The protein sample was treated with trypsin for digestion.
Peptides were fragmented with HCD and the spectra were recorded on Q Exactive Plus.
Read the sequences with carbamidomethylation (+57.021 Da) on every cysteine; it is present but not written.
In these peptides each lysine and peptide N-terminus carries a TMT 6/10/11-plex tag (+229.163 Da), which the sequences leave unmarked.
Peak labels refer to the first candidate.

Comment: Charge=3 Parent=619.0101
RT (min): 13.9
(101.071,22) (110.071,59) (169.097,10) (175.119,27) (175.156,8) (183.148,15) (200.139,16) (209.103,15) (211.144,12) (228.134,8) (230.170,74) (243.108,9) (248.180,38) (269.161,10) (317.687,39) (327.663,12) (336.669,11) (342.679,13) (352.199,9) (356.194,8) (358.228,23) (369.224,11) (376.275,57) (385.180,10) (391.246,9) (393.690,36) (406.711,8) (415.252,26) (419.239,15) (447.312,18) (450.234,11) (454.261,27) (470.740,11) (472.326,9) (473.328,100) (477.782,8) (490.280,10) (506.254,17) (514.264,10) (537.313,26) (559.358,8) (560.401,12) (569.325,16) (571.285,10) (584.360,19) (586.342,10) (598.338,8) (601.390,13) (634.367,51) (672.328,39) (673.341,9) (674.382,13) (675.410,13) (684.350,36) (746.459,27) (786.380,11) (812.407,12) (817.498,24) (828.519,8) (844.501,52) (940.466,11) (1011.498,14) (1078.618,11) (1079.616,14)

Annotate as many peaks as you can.
y1 376.275
y2 473.328
y3 601.390
y5 828.519
b2 454.261
b3 672.328
b3^2 336.669
b4 786.380
b4^2 393.690
b5^2 450.234
b6^2 514.264
b7^2 571.285
y3-17 584.360
b3-18^2 327.663
b4-17^2 385.180
NIQ internal 356.194
immonium Q 101.071
immonium H 110.071
cleaved tag 230.170

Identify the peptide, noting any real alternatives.
SHW(diox)NIQNIQPK
ID confidence: strong, 90%
Further peaks fit a co-eluting peptide: QGPGDQQAPIPPAPPR, 3+, precursor 619.01. Ions: y1 175.119, y3 369.224, b2 415.252, y5 537.313, b4 569.325, y6 634.367, b5 684.350, b6 812.407, y8 844.501, b7 940.466